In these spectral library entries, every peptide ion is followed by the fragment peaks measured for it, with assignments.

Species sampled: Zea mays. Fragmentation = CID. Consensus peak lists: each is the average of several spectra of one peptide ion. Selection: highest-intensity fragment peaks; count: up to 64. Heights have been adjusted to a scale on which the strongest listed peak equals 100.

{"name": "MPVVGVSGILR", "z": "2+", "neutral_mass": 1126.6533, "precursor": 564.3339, "mass": [701.419,800.484,899.556,996.603,498.809,328.162,901.535,512.255,860.458,644.389,507.248,614.269,427.237,545.332,1078.937,513.267,522.790,257.093,784.458,217.094,659.348,312.162,273.164,470.254,547.238,740.336,269.148,487.294,271.103,384.272,590.204,400.245,712.106,666.866,409.785,397.236,306.153,298.170,458.300,374.214,416.224,385.244,402.302,442.265,557.319,571.377,840.486,577.271,676.286,330.153,540.201,499.274,369.174,724.435,630.295,473.724,526.241,749.326,632.297,400.207,874.454,902.561,540.322,842.449], "ab": [100,85,47,33,29,25,16,15,15,14,14,12,12,12,12,11,11,11,11,11,11,11,11,11,11,10,10,10,9,9,9,8,8,8,8,8,8,7,7,7,7,7,7,7,7,7,7,7,7,6,6,6,6,6,6,6,6,6,6,6,6,6,5,5], "ion": ["y7","y8","y9","y10","y10^2+","b3","","","","y6","","","b4","y5","","","","","","","","","y5^2+","","","","","","","","","","","","","","","","y4","","","","","","","","","","","","","","","","","","","","","","","","",""]}
Confidence: 99%